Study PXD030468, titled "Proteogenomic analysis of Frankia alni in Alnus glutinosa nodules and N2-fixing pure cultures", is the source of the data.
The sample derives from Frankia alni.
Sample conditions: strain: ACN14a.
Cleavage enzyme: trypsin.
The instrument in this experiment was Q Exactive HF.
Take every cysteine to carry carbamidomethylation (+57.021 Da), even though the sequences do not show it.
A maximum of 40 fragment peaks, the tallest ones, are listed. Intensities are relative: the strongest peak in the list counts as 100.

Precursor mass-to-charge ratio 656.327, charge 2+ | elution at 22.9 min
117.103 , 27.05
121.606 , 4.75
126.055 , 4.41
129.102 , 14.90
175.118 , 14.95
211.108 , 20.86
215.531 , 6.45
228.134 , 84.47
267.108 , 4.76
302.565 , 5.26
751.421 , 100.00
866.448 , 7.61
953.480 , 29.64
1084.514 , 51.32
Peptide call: VQMSDPATGHLR [0.90]
Modified residues: none
Molecular formula: C54H90N18O18S
Matched intensity: 82%
Assigned peaks: y1 = 175.118 | y7 = 751.421 | y8 = 866.448 | y9 = 953.480 | y10 = 1084.514 | b2 = 228.134 | b2-NH3 = 211.108